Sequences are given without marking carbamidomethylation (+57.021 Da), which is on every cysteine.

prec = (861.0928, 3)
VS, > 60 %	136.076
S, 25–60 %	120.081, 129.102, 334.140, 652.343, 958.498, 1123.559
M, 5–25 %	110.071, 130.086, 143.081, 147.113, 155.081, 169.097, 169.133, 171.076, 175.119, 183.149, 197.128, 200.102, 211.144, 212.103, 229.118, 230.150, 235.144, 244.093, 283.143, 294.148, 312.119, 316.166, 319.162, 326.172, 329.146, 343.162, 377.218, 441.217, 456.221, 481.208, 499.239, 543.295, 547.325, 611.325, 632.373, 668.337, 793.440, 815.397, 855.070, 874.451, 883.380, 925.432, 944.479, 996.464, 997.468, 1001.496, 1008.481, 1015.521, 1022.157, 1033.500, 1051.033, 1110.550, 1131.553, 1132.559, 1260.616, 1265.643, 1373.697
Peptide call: [Acetyl]-GAYFANPAFVQIHPTCIPVHGDK [85%]
Modifications: acetylation on the N-terminus; Theoretical neutral mass: 2580.2584 Da; Precursor mass error: -0.7 ppm; Matched intensity: 60%; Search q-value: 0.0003; From protein: succinate dehydrogenase (sdhA, A0A0S3UKA6); Species: Prevotella intermedia; Precursor neutral mass: 2580.257 Da; Order not fixed by the main ion series: G1-A2, P7-A8, F9-Q11, P14-I17, P18-V19, G21-D22
Ions assigned: 110.071 -> H immonium, 120.081 -> F immonium, 129.102 -> y1-H2O, 130.086 -> y1-NH3, 136.076 -> Y immonium, 143.081 -> a2, 147.113 -> y1, 169.097 -> PA internal, 169.133 -> PV-CO internal, 171.076 -> b2, 183.149 -> IP-CO internal, 197.128 -> PV internal, 211.144 -> IP internal, 212.103 -> NP internal, 316.166 -> PAF internal, 319.162 -> y3, 334.140 -> b3, 456.221 -> y4, 481.208 -> b4, 543.295 -> PAFVQ internal, 652.343 -> y6, 874.451 -> y15++, 958.498 -> y17++, 1015.521 -> y18++, 1051.033 -> y19++, 1123.559 -> y10, 1260.616 -> y11, 1373.697 -> y12

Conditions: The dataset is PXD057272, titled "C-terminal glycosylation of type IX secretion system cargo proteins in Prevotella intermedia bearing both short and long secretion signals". Sampled organism(s): Prevotella intermedia ATCC 25611 = DSM 20706. Sample details: strain: ATCC 25611; medium: brain-heart infusion and tryptic soy broth with hemin, vitamin K and cysteine; time: 24 h growth. Digested with trypsin. Spectra from Orbitrap Fusion Lumos.